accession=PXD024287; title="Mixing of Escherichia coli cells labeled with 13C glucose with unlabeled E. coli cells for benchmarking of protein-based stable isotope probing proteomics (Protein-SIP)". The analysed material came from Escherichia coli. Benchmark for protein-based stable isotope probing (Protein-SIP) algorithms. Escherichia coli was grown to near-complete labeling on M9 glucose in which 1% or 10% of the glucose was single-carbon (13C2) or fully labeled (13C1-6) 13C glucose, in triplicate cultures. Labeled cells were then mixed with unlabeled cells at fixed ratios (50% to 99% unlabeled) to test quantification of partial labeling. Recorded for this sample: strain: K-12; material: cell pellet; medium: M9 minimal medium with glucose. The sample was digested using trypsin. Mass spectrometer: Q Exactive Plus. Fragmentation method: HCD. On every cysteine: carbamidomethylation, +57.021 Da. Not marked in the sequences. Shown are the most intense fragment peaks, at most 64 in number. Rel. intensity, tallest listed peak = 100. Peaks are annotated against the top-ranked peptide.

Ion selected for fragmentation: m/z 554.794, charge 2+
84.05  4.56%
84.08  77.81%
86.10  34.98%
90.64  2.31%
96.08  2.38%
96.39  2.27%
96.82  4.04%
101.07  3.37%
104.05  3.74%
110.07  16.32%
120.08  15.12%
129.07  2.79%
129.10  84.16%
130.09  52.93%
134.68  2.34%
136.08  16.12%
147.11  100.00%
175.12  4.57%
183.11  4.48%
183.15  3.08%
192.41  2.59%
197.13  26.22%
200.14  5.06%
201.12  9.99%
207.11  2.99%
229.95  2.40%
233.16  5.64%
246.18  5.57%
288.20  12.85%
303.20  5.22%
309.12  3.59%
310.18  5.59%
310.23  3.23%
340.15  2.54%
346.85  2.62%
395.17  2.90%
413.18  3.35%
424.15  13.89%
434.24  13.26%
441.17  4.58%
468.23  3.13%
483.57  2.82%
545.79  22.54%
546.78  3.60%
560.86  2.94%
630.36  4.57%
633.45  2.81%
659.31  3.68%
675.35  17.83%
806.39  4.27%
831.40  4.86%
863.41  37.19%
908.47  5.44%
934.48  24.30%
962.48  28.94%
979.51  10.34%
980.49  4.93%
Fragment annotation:
147.11: y1
246.18: y2
303.20: y3
434.24: y4
675.35: b5
806.39: b6
863.41: b7
962.48: b8
129.10: y1-H2O
130.09: y1-NH3
831.40: y7-NH3
233.16: a2
934.48: a8
545.79: precursor-H2O^2+
84.05: Imm-E-H2O
84.08: Imm-K-NH3
86.10: Imm-L/I
104.05: Imm-M
120.08: Imm-F
Ranking:
#1 FLREEMGVK, secure
Molecular formula: C49H81N13O14S
Backbone bonds with an ion: 4 of 8
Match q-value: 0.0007
Protein: Isocitrate dehydrogenase [NADP] (icd, P08200)
Residues: 178-186
Organism: Escherichia coli
Neutral mass: 1107.573 Da